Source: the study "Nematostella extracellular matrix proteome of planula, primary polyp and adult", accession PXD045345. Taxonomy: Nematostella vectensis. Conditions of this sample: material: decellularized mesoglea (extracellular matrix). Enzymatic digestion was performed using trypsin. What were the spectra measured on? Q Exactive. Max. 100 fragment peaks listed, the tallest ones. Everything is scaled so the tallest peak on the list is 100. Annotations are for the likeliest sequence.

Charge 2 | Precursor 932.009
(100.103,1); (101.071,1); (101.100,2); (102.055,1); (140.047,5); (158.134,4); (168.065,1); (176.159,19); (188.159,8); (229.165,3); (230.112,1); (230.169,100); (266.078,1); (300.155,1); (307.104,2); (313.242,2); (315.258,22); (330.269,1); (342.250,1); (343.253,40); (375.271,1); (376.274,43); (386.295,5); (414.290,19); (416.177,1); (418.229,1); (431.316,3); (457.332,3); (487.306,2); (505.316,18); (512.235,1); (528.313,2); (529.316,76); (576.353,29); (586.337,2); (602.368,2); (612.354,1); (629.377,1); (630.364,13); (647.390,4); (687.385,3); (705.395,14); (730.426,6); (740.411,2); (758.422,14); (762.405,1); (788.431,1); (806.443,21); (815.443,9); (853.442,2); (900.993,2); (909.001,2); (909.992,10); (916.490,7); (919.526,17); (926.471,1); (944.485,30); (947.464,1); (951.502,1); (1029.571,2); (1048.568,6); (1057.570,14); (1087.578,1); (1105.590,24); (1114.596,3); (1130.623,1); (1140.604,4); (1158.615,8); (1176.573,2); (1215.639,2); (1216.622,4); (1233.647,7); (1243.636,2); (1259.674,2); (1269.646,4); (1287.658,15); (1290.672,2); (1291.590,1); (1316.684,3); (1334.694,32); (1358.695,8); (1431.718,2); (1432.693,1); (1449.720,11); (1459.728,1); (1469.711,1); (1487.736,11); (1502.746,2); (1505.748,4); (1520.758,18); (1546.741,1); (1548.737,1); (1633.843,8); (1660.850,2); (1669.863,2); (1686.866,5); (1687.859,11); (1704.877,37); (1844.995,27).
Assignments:
y1 376.274
y2 505.316
y3 576.353
y4 705.395
y5 806.443
y6 919.526
y7 1048.568
y8 1105.590
y9 1233.647
y10 1334.694
y11 1449.720
y12 1520.758
b1 343.253
b2 414.290
b3 529.316
b4 630.364
b5 758.422
b6 815.443
b7 944.485
b8 1057.570
b9 1158.615
b10 1287.658
b11 1358.695
b12 1487.736
y2-H2O 487.306
y4-H2O 687.385
y5-H2O 788.431
y8-H2O 1087.578
y9-H2O 1215.639
y9-NH3 1216.622
y10-H2O 1316.684
y11-H2O 1431.718
y11-NH3 1432.693
y12-H2O 1502.746
b4-H2O 612.354
b5-H2O 740.411
b7-H2O 926.471
b9-H2O 1140.604
b10-H2O 1269.646
a1 315.258
a2 386.295
a4 602.368
a5 730.426
a7 916.490
a8 1029.571
a9 1130.623
internal-TQ 230.112
internal-GQ(deam)L 300.155
internal-ADTQ 416.177
immonium Q 101.071
immonium E 102.055
intact tag 230.169
Top hit: (tmt)-LADTQGQ(deam)LTEAEK(tmt)
Probability: 99%
Calculated monoisotopic mass: 1862.0039 Da
Share of listed intensity explained: 77%
Source protein: Tropomyosin (NEMVEDRAFT_v1g237239, Q6S5G5)
Residues: 64-76
Taxon: Nematostella vectensis
Precursor neutral mass: 1862.003 Da
Stretches of unproven order: none